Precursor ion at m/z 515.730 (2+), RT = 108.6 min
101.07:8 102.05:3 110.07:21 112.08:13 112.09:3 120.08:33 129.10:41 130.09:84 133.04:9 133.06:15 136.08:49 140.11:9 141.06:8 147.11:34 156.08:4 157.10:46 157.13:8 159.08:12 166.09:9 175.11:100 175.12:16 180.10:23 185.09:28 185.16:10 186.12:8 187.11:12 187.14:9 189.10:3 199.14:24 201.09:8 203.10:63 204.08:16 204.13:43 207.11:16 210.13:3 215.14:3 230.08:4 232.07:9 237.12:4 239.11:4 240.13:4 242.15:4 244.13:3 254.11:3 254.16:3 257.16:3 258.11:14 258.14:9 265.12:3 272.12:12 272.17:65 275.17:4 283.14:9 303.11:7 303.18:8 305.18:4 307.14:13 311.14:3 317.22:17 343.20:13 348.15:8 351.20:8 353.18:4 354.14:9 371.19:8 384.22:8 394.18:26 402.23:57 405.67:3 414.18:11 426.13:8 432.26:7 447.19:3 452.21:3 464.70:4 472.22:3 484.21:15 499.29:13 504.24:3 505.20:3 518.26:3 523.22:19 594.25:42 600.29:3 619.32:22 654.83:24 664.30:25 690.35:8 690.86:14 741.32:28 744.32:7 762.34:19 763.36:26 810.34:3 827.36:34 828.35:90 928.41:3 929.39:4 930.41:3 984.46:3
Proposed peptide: TTSFAESC(cam)K
Match confidence: near certain
Modified residues: carbamidomethylation on C8
Monoisotopic mass: 1029.4437 Da
Share of listed intensity explained: 40%
Backbone bonds with an ion: 8 of 8
Source protein: Glycogen synthase kinase-3 beta (GSK3B, P49841)
Position in protein: 7-15
Protein's organism: Homo sapiens
Measured neutral mass: 1029.445 Da
Assigned peaks: 147.11 y1 +K, 307.14 y2 +C(cam), 394.18 y3 +S, 523.22 y4 +E, 594.25 y5 +A, 741.32 y6 +F, 828.35 y7 +S, 929.39 y8 +T, 203.10 b2 +TT, 129.10 y1-H2O, 130.09 y1-NH3, 810.34 y7-H2O, 405.67 y7-H2O++, 185.09 b2-H2O, 272.12 b3-H2O, 175.11 a2, 348.15 internal FAE, 102.05 imm. E, 120.08 imm. F, 133.04 imm. C(cam)

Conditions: Sample source (organism): Homo sapiens. Conditions of this sample: extract: multidrug inhibitor bead kinase enrichment; method: 2 m monolithic silica-C18 column, Q Exactive. Protease for the digest: trypsin. The fragmentation method was HCD.